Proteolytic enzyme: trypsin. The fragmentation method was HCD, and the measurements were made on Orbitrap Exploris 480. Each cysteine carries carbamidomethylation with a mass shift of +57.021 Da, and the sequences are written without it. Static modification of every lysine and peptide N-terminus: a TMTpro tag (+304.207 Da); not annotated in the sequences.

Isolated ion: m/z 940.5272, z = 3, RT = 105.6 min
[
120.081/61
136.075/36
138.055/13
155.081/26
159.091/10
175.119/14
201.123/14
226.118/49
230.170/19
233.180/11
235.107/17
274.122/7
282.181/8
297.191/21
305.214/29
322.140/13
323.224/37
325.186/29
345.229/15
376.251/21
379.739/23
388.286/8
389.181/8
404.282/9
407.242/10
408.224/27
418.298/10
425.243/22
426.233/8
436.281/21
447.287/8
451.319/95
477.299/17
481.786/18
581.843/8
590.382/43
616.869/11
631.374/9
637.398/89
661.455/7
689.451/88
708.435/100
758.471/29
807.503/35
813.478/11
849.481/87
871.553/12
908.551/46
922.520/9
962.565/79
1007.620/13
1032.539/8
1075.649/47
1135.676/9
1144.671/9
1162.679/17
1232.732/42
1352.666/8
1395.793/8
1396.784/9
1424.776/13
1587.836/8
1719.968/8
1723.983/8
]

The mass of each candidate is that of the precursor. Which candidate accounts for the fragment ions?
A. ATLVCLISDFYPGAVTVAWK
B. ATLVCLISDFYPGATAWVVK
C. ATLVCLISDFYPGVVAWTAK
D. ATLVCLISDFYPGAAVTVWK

Answer A: ATLVCLISDFYPGAVTVAWK.

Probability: 99%
Peak identities: y1+ = 451.319 | y2+ = 637.398 | y3+ = 708.435 | y4+ = 807.503 | y5+ = 908.551 | y6+ = 1007.620 | y8+ = 1135.676 | y9+ = 1232.732 | y9++ = 616.869 | y10+ = 1395.793 | b1+ = 376.251 | b2+ = 477.299 | b3+ = 590.382 | b4+ = 689.451 | b5+ = 849.481 | b6+ = 962.565 | b7+ = 1075.649 | b8+ = 1162.679 | b10+ = 1424.776 | b11+ = 1587.836 | b8-H2O+ = 1144.671 | a4+ = 661.455 | a10+ = 1396.784 | internal PG = 155.081 | internal IS = 201.123 | internal PGA = 226.118 | internal CL = 274.122 | internal PGAV = 325.186 | internal YPGA = 389.181 | internal PGAVT = 426.233 | imm. F = 120.081 | imm. Y = 136.075 | imm. W = 159.091 | whole tag = 305.214